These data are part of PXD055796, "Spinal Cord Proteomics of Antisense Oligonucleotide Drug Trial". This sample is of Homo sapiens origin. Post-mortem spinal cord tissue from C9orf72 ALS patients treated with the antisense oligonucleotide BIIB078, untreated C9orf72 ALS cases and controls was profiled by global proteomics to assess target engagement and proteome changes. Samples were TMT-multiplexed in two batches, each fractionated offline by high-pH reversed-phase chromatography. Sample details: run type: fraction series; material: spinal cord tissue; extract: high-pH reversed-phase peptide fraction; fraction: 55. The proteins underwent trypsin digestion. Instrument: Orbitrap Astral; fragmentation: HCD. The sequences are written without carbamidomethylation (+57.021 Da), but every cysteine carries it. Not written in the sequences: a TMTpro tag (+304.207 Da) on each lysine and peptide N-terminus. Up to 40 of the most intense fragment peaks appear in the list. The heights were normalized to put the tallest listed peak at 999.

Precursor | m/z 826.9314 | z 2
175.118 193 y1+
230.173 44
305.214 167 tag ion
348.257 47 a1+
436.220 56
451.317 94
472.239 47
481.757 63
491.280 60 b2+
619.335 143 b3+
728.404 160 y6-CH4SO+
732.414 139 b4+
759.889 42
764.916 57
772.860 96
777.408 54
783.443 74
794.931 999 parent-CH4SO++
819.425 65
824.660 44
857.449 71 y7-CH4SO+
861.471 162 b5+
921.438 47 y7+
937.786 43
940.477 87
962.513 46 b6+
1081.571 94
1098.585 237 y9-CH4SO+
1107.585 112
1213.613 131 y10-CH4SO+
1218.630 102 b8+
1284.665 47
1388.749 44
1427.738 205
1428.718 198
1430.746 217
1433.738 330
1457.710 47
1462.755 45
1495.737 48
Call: ADQIETQQLM[Oxidation]R
Certainty: 99%
Modifications: oxidation on M10 | Molecular formula: C62[13C]7H118N18[15N]2O24S | Mass error: -2.5 ppm | Intensity explained: 55% | Bonds covered: 7 of 10 | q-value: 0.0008 | Neutral mass: 1651.848 Da | Order not fixed by the main ion series: A1-D2, L9-M10